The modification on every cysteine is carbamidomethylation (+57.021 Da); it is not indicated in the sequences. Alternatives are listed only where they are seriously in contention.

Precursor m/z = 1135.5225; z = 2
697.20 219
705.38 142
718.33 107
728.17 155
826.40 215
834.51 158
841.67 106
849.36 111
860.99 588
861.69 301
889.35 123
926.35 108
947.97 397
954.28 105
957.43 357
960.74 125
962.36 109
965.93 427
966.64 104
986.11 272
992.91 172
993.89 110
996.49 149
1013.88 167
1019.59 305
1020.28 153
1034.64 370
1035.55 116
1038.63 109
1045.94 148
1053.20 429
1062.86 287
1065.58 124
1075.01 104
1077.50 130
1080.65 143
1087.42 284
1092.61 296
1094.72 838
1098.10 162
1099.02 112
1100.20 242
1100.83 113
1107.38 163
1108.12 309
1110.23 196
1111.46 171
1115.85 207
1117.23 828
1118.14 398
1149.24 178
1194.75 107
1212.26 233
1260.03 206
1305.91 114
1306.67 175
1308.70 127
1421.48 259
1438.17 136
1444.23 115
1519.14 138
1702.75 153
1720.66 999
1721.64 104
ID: EPLPLPSDDGATDQEATSSSPR
Confidence: 90%
Modified residues: none; Formula: C93H148N26O40; Calculated monoisotopic mass: 2269.0346 Da; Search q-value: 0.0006
Assigned peaks: 705.38 = y7, 834.51 = y8, 962.36 = y9, 1077.50 = y10, 1306.67 = y13, 1421.48 = y14, 1720.66 = y17, 860.99 = y17^2+, 965.93 = y19^2+, 849.36 = b8, 1092.61 = b11, 1308.70 = b13, 1702.75 = y17-18, 1721.64 = y17 13C

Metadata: The digestion used trypsin. Fragmentation method: CID. Expect fragment mass errors of up to 0.5 m/z.